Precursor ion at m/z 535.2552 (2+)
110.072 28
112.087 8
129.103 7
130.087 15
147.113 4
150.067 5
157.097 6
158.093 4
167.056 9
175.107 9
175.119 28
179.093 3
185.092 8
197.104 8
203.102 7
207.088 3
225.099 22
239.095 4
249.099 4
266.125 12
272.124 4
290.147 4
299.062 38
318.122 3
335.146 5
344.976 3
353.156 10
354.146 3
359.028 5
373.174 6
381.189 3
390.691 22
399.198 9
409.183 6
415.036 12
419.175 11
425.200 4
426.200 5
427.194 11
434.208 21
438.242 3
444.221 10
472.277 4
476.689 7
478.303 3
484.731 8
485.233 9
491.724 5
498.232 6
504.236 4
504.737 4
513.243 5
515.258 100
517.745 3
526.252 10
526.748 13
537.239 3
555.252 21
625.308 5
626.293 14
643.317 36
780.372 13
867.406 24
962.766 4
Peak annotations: [(515.258, "y(4)"), (643.317, "y(5)"), (175.119, "y(1)"), (110.072, "imm(H)"), (867.406, "y(7)"), (225.099, "SH internal"), (555.252, "b(5)"), (434.208, "y(7) 2+"), (626.293, "y(5)-NH3"), (780.372, "b(7)"), (266.125, "HQ internal"), (427.194, "b(4)"), (353.156, "SHQ internal"), (526.252, "precursor-H2O 2+"), (485.233, "y(8) 2+ iso1"), (175.107, "a(2)"), (399.198, "a(4)"), (185.092, "b(2)-H2O"), (197.104, "SH-CO internal"), (484.731, "y(8) 2+"), (112.087, "imm(R-NH3)"), (203.102, "b(2)"), (409.183, "b(4)-H2O"), (498.232, "y(4)-NH3"), (335.146, "SHQ-H2O internal"), (625.308, "y(5)-H2O"), (272.124, "b(3)-H2O"), (425.200, "y(7)-H2O 2+"), (290.147, "y(2)"), (158.093, "y(1)-NH3"), (207.088, "SH-H2O internal"), (537.239, "b(5)-H2O")]
Suggested sequence: TTSHQPQDR
Confidence: 99%
Modifications: none; Formula: C42H68N16O17; Calculated mass: 1068.4948 Da; Share of listed intensity explained: 66%; Bonds covered: 6 of 8; Protein: Equilibrative nucleoside transporter 1 (SLC29A1, Q99808); Residues: 2-10; Organism: Homo sapiens; Residues the ladder does not order: S3-H4, P6-Q7

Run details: Organism of origin: Homo sapiens. Sample conditions: material: cell line; strain: A2780CP70. Peptides were generated by digestion with trypsin. The experiment used HCD for fragmentation.